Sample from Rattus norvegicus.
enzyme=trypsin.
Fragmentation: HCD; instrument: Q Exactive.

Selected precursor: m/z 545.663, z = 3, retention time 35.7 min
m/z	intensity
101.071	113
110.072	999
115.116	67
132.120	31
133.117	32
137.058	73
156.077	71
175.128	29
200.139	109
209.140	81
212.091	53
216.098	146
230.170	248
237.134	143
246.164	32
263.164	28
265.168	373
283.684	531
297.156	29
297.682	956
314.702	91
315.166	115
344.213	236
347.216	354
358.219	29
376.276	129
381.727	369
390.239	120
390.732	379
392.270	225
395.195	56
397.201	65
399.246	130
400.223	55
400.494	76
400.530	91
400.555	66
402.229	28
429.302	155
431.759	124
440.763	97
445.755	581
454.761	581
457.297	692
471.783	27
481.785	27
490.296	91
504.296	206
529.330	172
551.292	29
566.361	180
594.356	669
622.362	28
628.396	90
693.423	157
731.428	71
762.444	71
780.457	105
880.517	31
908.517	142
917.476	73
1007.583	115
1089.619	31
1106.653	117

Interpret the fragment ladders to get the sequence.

Taking the precursor at m/z 545.663 with its charge of 3+, we get a neutral mass of 1633.967 Da.

y ladder from the C-terminus, baseline water + proton = 19.018:
y1 376.276: +357.258 = K(+229.16)
y2 529.330: +153.054 = H(+15.99)
y3 628.396: +99.066 = V
From the final y ion to the whole peptide (MH+): 1006.58 = unidentified residues

b series | from N-terminus | start H+ (1.007):
b1 344.213: +343.206 = N with the terminal +229.16
b2 457.297: +113.084 = L/I
b3 594.356: +137.059 = H
b4 693.423: +99.067 = V
b5 780.457: +87.034 = S
b6 908.517: +128.060 = Q
b7 1007.583: +99.066 = V
b8 1106.653: +99.070 = V
Beyond the last b ion, up to the whole peptide (MH+, less water): 510.31 = unidentified residues

The peptide comes out as (tmt)-NLHVSQVVH(ox)K(tmt), calculated mass 1633.967 Da. The ladders do not distinguish L from I.

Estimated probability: 90%
Fragment ions:
101.07: imm. Q
110.07: imm. H
209.14: internal HV-CO
216.10: internal SQ
230.17: intact tag
237.13: internal HV
265.17: y2²⁺
297.16: internal VSQ-H2O
297.68: b3²⁺
314.70: y3²⁺
315.17: internal VSQ
344.21: b1
347.22: b4²⁺
376.28: y1
381.73: b5-H2O²⁺
390.73: b5²⁺
429.30: a2
445.76: b6-H2O²⁺
454.76: b6²⁺
457.30: b2
471.78: y6²⁺
504.30: b7²⁺
529.33: y2
566.36: a3
594.36: b3
628.40: y3
693.42: b4
762.44: b5-H2O
780.46: b5
880.52: a6
908.52: b6
1007.58: b7
1089.62: b8-NH3
1106.65: b8